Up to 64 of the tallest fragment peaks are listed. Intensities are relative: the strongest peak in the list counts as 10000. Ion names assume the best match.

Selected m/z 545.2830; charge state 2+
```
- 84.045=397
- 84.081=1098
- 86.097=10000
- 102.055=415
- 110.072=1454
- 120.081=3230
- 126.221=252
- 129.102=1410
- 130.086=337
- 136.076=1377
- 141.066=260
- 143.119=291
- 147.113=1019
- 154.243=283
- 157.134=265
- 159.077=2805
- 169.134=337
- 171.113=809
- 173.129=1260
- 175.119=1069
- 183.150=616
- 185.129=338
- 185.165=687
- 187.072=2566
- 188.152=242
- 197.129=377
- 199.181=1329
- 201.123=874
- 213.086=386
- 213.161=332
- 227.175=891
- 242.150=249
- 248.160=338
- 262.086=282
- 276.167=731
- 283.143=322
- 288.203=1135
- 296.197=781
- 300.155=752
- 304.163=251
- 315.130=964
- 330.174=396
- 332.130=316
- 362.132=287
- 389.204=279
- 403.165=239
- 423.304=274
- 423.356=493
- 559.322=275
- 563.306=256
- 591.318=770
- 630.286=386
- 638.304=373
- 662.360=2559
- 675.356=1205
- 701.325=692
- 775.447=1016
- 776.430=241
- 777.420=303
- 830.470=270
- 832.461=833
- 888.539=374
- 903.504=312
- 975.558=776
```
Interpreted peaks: 86.10 imm. L/I; 159.08 a2; 187.07 b2; 662.36 y6; 129.10 y1-18; 84.08 imm. K-17; 147.11 y1; 775.45 y7; 315.13 b4; 832.46 y8; 171.11 int GI; 591.32 y5; 102.06 imm. E; 84.05 imm. E-18; 630.29 b7; 185.13 int IA; 130.09 y1-17; 332.13 int AME; 903.50 y9; 143.12 int GI-28; 157.13 int IA-28; 242.15 int AGI; 403.17 int AMEA
Likeliest peptide: DAAGIAMEAIK
Certainty: 99%
Chemical formula: C46H80N12O16S
Monoisotopic mass: 1088.5536 Da
Precursor mass error: -2.0 ppm
Matched intensity: 53%
Protein: Signal recognition particle receptor subunit alpha homolog (SrpRalpha, Q9U5L1)
Taxon: Drosophila melanogaster
Residues the ladder does not order: D1-A2, E8-I10

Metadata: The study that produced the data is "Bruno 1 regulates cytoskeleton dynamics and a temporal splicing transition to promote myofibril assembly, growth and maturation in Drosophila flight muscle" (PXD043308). Taxon: Drosophila melanogaster. Sample conditions: material: flight muscle. Digested with trypsin. Instrument = Q Exactive HF; fragmentation = HCD.